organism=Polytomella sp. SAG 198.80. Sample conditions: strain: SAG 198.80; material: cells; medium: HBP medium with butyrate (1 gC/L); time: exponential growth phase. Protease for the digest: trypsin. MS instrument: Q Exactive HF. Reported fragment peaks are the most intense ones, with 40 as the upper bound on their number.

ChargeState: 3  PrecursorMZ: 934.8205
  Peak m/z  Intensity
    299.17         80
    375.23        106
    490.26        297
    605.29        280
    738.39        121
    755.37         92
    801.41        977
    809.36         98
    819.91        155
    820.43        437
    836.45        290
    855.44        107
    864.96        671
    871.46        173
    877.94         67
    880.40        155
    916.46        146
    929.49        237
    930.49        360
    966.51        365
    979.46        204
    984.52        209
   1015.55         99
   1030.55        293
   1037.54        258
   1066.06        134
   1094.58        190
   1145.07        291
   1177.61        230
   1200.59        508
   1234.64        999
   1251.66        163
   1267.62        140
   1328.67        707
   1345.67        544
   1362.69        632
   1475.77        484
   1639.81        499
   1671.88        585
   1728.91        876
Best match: AVQQSTGTVAMGPVIQGFTKPVN[+0.9840]DLSR
Assignment confidence: very high
Formula: C121H200N34O40S
Theoretical neutral mass: 2801.4382 Da
Precursor mass error: +0.5 ppm
Bonds covered: 17 of 26
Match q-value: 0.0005
Source protein: Phosphate acetyltransferase (PPAR00522_LOCUS16379, A0A7S0VCB8)
Location: 531-557
Neutral mass: 2801.440 Da
Order not fixed by the main ion series: A1-Q3, Q4-T6, V9-A10, P13-V14, P21-V22, L25-R27
Matched peaks:
299.17: b3
375.23: y3
490.26: y4
605.29: y5
738.39: y13(2+)
755.37: b8-H2O
801.41: y7
836.45: y15(2+)
864.96: y16(2+)
929.49: y8
930.49: y17(2+)
1015.55: y19(2+)
1030.55: y9
1066.06: y20(2+)
1094.58: y21(2+)
1177.61: y10
1234.64: y11
1345.67: y12-NH3
1362.69: y12
1475.77: y13
1671.88: y15
1728.91: y16